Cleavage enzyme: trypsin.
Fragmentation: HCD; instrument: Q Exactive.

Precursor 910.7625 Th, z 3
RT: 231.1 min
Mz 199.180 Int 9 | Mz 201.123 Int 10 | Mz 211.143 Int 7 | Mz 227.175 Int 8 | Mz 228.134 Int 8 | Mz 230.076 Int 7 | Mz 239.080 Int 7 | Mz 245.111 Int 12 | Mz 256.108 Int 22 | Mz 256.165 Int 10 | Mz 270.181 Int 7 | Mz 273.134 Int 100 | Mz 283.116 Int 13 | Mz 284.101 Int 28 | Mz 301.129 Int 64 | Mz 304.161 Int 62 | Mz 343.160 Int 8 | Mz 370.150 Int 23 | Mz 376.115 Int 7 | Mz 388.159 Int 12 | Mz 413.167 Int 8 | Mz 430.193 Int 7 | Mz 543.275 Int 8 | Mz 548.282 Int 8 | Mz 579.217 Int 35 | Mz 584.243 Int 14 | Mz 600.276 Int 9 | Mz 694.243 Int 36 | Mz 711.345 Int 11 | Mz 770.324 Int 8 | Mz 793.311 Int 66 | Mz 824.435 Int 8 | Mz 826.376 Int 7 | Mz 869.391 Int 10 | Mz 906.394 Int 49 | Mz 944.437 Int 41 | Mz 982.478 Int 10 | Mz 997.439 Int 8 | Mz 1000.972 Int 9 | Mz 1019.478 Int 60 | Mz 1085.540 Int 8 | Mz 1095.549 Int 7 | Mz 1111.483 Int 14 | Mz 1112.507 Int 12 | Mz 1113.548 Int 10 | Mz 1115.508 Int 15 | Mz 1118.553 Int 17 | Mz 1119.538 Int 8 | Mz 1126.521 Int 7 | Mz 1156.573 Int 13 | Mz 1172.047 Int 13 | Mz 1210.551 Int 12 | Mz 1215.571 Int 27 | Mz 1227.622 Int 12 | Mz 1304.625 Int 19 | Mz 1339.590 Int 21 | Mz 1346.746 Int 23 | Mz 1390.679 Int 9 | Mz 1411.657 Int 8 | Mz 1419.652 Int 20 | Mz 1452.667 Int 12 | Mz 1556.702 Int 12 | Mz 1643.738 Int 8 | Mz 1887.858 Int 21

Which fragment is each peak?
304.161 y(2), 579.217 y(4), 694.243 y(5), 793.311 y(6), 906.394 y(7), 1019.478 y(8), 1118.553 y(9), 1304.625 y(10), 1419.652 y(11), 1556.702 y(12), 1643.738 y(13), 1887.858 y(15), 944.437 y(15)²⁺, 1000.972 y(16)²⁺, 1115.508 y(18)²⁺, 1172.047 y(19)²⁺, 1215.571 y(20)²⁺, 301.129 b(2), 388.159 b(3), 283.116 b(2)-H2O, 284.101 b(2)-NH3, 370.150 b(3)-H2O, 826.376 b(7)-NH3, 273.134 a(2), 199.180 internal LI-CO, 201.123 internal SL, 211.143 internal LP, 227.175 internal LI, 228.134 internal NL, 230.076 internal DN, 343.160 internal LDN, 430.193 internal SLDN, 584.243 internal PFSHD, 770.324 internal PFSHDW

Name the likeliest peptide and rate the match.
#1 NWSLDNLPFSHDWVLIVDC(+57.02)DER | confident, 99%

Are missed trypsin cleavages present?
No.

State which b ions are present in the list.
b2 and b3.